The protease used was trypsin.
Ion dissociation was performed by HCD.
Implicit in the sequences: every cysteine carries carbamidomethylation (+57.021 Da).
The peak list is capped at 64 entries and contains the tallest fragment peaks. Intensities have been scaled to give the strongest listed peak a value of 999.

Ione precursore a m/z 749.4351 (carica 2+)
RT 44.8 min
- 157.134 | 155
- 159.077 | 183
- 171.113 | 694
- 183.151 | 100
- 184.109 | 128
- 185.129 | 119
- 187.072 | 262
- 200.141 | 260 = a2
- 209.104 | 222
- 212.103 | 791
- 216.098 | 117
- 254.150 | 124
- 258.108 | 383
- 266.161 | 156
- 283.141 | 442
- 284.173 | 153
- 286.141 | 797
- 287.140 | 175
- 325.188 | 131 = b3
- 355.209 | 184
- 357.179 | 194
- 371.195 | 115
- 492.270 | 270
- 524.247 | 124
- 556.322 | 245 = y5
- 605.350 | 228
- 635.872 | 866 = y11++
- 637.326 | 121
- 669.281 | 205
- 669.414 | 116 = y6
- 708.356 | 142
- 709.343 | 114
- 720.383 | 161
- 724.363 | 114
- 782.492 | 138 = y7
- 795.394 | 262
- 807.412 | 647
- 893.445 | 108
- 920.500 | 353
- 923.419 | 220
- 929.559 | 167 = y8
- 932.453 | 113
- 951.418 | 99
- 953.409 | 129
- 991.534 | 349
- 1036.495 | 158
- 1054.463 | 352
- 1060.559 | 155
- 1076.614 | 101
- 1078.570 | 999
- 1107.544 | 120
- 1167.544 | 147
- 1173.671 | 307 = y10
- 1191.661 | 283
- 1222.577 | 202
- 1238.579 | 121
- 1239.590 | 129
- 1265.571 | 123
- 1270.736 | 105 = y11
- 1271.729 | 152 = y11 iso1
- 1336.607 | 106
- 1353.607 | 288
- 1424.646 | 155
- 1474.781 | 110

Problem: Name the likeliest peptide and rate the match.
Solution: NLPPFFIIPGNIR - very high
Apparently also in the isolation window: VADALTNAVAHVDDMPNALSALSDLHAHK (4+, m/z 749.88): b2 171.113, y2 284.173, b3 286.141, y3 355.209, b4 357.179, y4 492.270, y5 605.350, y6 720.383, y7 807.412, y8 920.500, y9 991.534, y10 1078.570